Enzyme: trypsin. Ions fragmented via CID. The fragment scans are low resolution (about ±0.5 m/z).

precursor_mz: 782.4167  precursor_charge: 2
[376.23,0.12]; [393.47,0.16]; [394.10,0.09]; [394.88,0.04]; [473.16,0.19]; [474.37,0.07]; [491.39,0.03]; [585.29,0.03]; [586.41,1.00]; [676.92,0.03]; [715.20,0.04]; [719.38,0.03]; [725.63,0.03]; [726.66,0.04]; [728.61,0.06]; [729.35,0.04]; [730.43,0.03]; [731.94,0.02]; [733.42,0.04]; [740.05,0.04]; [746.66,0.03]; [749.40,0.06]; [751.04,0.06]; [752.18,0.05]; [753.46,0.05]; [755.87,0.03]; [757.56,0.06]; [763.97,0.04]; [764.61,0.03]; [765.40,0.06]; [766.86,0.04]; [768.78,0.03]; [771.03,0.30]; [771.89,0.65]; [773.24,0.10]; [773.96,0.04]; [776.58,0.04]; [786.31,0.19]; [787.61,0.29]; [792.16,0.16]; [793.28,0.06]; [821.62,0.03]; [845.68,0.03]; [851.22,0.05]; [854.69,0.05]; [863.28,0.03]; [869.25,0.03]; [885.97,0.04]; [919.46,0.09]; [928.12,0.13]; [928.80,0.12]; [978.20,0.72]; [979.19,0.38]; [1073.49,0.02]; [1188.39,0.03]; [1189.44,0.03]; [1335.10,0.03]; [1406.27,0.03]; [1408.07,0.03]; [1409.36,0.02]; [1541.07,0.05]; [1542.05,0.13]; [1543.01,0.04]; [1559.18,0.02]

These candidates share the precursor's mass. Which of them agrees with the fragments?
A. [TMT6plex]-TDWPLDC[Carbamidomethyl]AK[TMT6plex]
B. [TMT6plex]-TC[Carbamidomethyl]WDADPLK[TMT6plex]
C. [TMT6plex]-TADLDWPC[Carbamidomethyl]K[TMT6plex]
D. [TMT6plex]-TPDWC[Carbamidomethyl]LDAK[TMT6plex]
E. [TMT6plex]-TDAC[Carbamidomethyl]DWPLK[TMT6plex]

The answer is B. b and y ion matches: 3 for A, 9 for B, 2 for C, 3 for D and 6 for E.

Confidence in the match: 95%
Matched peaks: y1 376.23, y3 586.41, y7 1073.49, b4 792.16, b5 863.28, b6 978.20, b8 1188.39, y6-H2O 869.25, b2-H2O 473.16, prec-H2O++ 773.24, b4 13C 793.28, b6 13C 979.19